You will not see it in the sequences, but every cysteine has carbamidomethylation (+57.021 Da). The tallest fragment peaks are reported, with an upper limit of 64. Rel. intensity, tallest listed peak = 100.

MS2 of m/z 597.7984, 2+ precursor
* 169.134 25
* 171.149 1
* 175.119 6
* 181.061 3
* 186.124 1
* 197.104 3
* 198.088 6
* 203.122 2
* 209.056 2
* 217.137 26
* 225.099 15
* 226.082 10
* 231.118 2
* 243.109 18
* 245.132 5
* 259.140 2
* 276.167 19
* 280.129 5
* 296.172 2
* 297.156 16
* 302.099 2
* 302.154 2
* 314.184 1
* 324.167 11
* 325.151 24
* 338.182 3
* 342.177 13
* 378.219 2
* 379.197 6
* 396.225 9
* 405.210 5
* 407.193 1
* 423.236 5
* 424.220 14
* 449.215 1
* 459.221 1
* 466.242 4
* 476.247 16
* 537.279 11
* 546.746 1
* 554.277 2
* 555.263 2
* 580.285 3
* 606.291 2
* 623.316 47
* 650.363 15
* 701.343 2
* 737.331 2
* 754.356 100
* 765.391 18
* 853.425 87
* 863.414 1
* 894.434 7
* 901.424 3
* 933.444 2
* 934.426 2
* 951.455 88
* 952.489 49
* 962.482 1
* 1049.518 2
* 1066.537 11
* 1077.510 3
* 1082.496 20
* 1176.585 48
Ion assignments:
  175.119 y1
  276.167 y2
  405.210 y3
  476.247 y4
  623.316 y5
  754.356 y6
  853.425 y7
  952.489 y8
  1066.537 y9
  243.109 b2
  342.177 b3
  259.140 y2-17
  459.221 y4-17
  606.291 y5-17
  737.331 y6-17
  1049.518 y9-17
  225.099 b2-18
  226.082 b2-17
  324.167 b3-18
  325.151 b3-17
  423.236 b4-18
  424.220 b4-17
  554.277 b5-18
  555.263 b5-17
  701.343 b6-18
  901.424 b8-18
  314.184 a3
  203.122 VM-28 internal
  231.118 VM internal
Suggested sequence: QNVVMFAETR
How sure: 99%
Calculated mass: 1193.5863 Da
Matched intensity: 58%
Cleavages seen: 9 of 9
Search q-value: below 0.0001
Source protein: long-chain-fatty-acid--CoA ligase (LOC113493061, A0A7E5VEC6)
Precursor neutral mass: 1193.582 Da

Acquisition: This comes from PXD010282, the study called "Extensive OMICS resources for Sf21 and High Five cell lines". Organisms in this study: Spodoptera frugiperda and Trichoplusia ni. Sample conditions: strain: High Five; material: cells; extract: tryptic peptides, high pH reversed-phase prefractionated; method: MaxQuant Andromeda peak list, HCD FTMS. The protein sample was treated with trypsin for digestion. Fragment peaks have been charge-reduced to 1+ wherever their charge could be determined.